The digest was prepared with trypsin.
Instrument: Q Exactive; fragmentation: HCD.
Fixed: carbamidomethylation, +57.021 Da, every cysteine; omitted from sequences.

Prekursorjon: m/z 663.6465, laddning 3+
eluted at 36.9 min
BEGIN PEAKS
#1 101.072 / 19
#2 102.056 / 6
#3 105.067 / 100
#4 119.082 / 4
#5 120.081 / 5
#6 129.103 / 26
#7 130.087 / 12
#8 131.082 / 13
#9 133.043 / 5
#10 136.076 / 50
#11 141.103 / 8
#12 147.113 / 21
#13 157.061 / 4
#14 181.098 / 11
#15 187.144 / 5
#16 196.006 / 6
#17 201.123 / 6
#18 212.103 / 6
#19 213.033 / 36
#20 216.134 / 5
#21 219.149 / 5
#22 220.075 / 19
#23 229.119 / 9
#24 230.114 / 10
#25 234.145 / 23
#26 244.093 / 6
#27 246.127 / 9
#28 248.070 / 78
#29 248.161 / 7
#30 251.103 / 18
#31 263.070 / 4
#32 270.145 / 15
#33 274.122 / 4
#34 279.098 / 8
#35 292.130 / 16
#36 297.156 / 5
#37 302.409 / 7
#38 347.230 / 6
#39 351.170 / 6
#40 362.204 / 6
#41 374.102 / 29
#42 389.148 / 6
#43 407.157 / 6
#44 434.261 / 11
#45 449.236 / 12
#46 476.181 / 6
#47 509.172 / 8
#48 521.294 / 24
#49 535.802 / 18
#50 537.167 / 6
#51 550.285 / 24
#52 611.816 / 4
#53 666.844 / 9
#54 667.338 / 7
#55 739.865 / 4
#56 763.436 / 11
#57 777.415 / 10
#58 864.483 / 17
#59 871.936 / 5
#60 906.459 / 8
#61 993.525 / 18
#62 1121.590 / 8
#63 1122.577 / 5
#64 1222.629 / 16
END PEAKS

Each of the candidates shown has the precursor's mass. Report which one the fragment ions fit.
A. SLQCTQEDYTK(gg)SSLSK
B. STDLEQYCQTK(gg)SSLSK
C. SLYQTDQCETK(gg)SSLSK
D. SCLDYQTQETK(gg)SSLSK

SCLDYQTQETK(gg)SSLSK, option D. A count of matched b and y ions gives 8 for A, 7 for B, 9 for C and 13 for D.

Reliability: almost certain
Annotated peaks: 101.07 (immonium Q); 102.06 (immonium E); 129.10 (y1-H2O); 130.09 (y1-NH3); 133.04 (immonium C(cam)); 136.08 (immonium Y); 147.11 (y1); 216.13 (y2-H2O); 220.08 (a2); 234.15 (y2); 248.07 (b2); 347.23 (y3); 389.15 (int(CLD)); 407.16 (int(DYQ)); 434.26 (y4); 476.18 (b4); 521.29 (y5); 611.82 (y10²⁺); 666.84 (y11-H2O²⁺); 667.34 (y11-NH3²⁺); 763.44 (y6); 864.48 (y7); 993.53 (y8); 1121.59 (y9); 1222.63 (y10)